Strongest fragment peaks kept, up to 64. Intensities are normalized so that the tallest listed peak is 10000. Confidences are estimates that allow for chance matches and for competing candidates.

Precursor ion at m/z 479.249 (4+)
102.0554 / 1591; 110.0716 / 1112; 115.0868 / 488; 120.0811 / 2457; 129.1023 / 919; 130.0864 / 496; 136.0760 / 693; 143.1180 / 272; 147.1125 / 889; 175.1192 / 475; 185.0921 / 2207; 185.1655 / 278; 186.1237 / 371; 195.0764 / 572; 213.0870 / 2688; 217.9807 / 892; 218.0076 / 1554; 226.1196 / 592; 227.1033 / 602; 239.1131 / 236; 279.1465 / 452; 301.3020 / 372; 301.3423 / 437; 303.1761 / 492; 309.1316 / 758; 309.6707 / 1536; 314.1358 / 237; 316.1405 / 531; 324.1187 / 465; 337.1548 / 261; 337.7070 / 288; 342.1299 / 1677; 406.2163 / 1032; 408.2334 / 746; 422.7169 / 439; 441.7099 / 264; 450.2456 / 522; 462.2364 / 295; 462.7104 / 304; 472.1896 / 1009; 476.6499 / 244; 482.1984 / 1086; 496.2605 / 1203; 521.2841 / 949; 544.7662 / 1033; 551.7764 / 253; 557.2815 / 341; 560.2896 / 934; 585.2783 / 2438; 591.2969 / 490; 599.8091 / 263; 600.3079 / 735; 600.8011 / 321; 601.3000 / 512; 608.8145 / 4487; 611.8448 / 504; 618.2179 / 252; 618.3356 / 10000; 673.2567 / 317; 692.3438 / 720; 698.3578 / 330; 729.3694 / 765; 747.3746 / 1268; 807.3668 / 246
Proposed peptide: NGHYIIPQMADRSRQK
P(correct): 0.99
Modified residues: none
Chemical formula: C81H132N28O24S
Bonds covered: 8 of 15
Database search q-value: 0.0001
From protein: ARF GTPase-activating protein GIT1 (Git1, Q68FF6)
Taxon: Mus musculus
Measured neutral mass: 1912.967 Da
Fragment ions:
ion	m/z
H immonium	110.0716
y1-H2O	129.1023
y1-NH3	130.0864
Y immonium	136.0760
y1	147.1125
b3	309.1316
y5^2+	337.7070
y10^3+	406.2163
b8^2+	462.2364
b4	472.1896
y8^2+	496.2605
y9-NH3^2+	551.7764
a5	557.2815
y9^2+	560.2896
b5	585.2783
y10-H2O^2+	599.8091
y10-NH3^2+	600.3079
y10^2+	608.8145
b6	698.3578
Probable co-eluting peptide: DPEPAFQR (2+, m/z 480.23): y1 175.1192, b2 213.0870, y2 303.1761, b3 342.1299, y3 450.2456, y4 521.2841, y5 618.3356, y6 747.3746

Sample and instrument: Taxon: Mus musculus. Sample details: strain: C57BL/10J; extract: SDS lysate, MED FASP LysC and trypsin digest. Protein digestion was performed with trypsin. Mass spectrometer: Q Exactive HF. Fragmentation method: HCD.